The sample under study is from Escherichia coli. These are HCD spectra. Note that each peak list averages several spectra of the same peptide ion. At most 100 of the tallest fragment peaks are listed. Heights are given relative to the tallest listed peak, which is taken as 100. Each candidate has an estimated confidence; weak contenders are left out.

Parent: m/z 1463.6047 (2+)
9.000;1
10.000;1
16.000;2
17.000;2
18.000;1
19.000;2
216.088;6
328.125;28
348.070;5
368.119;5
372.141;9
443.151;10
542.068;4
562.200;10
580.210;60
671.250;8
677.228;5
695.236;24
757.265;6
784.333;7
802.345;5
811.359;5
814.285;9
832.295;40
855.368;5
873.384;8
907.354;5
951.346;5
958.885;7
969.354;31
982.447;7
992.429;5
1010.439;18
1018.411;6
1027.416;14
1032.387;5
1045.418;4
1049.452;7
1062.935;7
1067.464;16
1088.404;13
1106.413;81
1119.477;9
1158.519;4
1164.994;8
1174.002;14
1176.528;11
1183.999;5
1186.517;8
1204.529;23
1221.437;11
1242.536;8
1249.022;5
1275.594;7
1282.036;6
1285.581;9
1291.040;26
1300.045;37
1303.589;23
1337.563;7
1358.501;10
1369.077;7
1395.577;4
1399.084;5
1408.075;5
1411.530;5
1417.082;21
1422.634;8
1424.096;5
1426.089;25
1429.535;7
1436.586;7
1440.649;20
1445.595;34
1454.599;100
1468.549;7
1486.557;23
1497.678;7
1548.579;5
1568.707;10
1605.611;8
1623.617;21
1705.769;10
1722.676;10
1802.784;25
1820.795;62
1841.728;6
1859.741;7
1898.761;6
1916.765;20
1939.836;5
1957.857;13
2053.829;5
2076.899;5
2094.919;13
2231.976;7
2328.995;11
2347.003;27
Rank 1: EATEEELAHGHVHGAHDHHHDHDHDG (0.99)
PTMs: none
Molecular formula: C120H164N44O44
Calculated monoisotopic mass: 2925.1948 Da
Share of listed intensity explained: 89%
Backbone bonds with an ion: 21 of 25
Protein match: FKBP-type peptidyl-prolyl cis-trans isomerase SlyD (slyD, P0A9K9)
Species: Escherichia coli
Order taken from the database: A2-E5, H24-D25
Peak assignments:
328.125 → y3
368.119 → int. DHD
443.151 → y4
562.200 → y5-H2O
580.210 → y5
671.250 → b6-H2O
677.228 → y6-H2O
695.236 → y6
784.333 → b7-H2O
802.345 → b7
814.285 → y7-H2O
832.295 → y7
855.368 → b8-H2O
873.384 → b8
951.346 → y8-H2O
958.885 → y17 2+
969.354 → y8
982.447 → a9
992.429 → b9-H2O
1010.439 → b9
1018.411 → y18-H2O 2+
1027.416 → y18 2+
1049.452 → b10-H2O
1062.935 → y19 2+
1067.464 → b10
1088.404 → y9-H2O
1106.413 → y9
1119.477 → y20 2+
1164.994 → b21-H2O 2+
1174.002 → b21 2+
1176.528 → a11
1183.999 → y21 2+
1186.517 → b11-H2O
1204.529 → b11
1221.437 → y10
1242.536 → b22 2+
1275.594 → a12
1285.581 → b12-H2O
1291.040 → b23-H2O 2+
1300.045 → b23 2+
1303.589 → b12
1358.501 → y11
1399.084 → y25 2+
1411.530 → y12-H2O
1417.082 → b25-H2O 2+
1422.634 → b13-H2O
1426.089 → b25 2+
1429.535 → y12
1440.649 → b13
1454.599 → precursor-H2O 2+
1468.549 → y13-H2O
1486.557 → y13
1497.678 → b14
1568.707 → b15
1605.611 → y14-H2O
1623.617 → y14
1705.769 → b16
1722.676 → y15
1802.784 → b17-H2O
1820.795 → b17
1841.728 → y16-H2O
1859.741 → y16
1898.761 → y17-H2O
1916.765 → y17
1939.836 → b18-H2O
1957.857 → b18
2053.829 → y18
2076.899 → b19-H2O
2094.919 → b19
2231.976 → b20
2328.995 → b21-H2O
2347.003 → b21